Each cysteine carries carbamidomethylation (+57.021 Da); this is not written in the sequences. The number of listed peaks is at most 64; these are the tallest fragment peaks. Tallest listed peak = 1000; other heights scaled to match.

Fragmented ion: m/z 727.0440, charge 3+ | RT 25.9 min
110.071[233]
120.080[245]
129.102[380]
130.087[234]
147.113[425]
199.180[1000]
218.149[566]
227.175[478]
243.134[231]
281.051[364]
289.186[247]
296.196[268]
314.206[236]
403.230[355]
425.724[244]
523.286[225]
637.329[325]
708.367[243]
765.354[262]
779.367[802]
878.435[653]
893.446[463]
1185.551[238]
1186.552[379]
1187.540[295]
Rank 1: IISIGSVVGAM[Oxidation]GNAGQANYAAAK (confidence 0.90)
Modified residues: oxidation on M11 | Share of listed intensity explained: 54% | Bond coverage: 9 of 22 | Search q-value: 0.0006
Peaks accounted for: 129.102: y1-H2O; 130.087: y1-NH3; 147.113: y1; 199.180: a2; 218.149: y2; 227.175: b2; 289.186: y3; 296.196: b3-H2O; 314.206: b3; 523.286: y5; 637.329: y6; 708.367: y7; 893.446: y9

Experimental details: Sample details: material: biological traces on historical clothing; extract: SDS-PAGE single band, trypsin digest. Proteins were proteolysed with trypsin. The peptides were measured on Orbitrap Astral.